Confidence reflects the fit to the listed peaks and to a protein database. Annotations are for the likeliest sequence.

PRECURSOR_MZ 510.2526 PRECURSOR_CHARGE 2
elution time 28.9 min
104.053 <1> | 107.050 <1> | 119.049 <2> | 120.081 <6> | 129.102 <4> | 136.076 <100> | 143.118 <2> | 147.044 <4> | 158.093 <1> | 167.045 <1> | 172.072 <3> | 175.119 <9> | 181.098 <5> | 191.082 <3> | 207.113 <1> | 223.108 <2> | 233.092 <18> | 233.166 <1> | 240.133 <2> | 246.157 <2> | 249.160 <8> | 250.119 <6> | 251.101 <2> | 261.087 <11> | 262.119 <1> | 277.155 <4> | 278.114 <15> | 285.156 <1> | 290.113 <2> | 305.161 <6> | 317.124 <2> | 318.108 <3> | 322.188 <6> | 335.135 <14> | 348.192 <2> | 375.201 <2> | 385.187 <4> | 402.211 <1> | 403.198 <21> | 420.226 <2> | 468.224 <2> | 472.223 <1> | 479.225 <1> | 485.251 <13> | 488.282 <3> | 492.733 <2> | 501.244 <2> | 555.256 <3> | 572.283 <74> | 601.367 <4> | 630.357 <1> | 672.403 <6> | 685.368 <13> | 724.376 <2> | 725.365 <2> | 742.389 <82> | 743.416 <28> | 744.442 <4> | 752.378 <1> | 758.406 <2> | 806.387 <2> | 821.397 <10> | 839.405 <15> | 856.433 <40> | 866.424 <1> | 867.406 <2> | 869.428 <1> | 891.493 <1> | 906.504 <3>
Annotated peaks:
120.081 → immonium F
136.076 → immonium Y
158.093 → y1-17
172.072 → internal NG
175.119 → y1
223.108 → internal SY-28
233.092 → internal SY-18
250.119 → a2
251.101 → internal SY
261.087 → b2-17
278.114 → b2
285.156 → internal NGL
305.161 → y2-17
317.124 → b3-18
318.108 → b3-17
322.188 → y2
335.135 → b3
468.224 → y3-17
485.251 → y3
501.244 → parent-18^2
555.256 → y4-17
572.283 → y4
685.368 → y5
724.376 → y6-18
725.365 → y6-17
742.389 → y6
839.405 → y7-17
856.433 → y7
Leading candidate: YNGLSYFR 99%
Theoretical neutral mass: 1018.4872 Da
Precursor error: +3.3 ppm
Bond coverage: 7 of 7
Protein: Uncharacterized protein (Celly_1607, F0RA87)
Taxon: Cellulophaga lytica
Measured neutral mass: 1018.491 Da
Stretches of unproven order: none

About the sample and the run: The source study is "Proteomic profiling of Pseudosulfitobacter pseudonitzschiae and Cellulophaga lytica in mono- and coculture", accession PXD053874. Species in the dataset: Cellulophaga lytica and Pseudosulfitobacter pseudonitzschiae. The study examines how coculture on agar affects the proteomes of the marine bacteria Pseudosulfitobacter pseudonitzschiae SW and Cellulophaga lytica PlyA2, which interact through microbial hitchhiking. Monocultures of each strain and cocultures were grown on rich marine agar, with four biological replicate plates per condition, and analysed by label-free shotgun proteomics. Sample conditions: material: cells from agar colonies; medium: RMAR agar (1.2% agar). The enzyme used for digestion was trypsin. Instrument: Orbitrap Exploris 480 (fragmentation by HCD).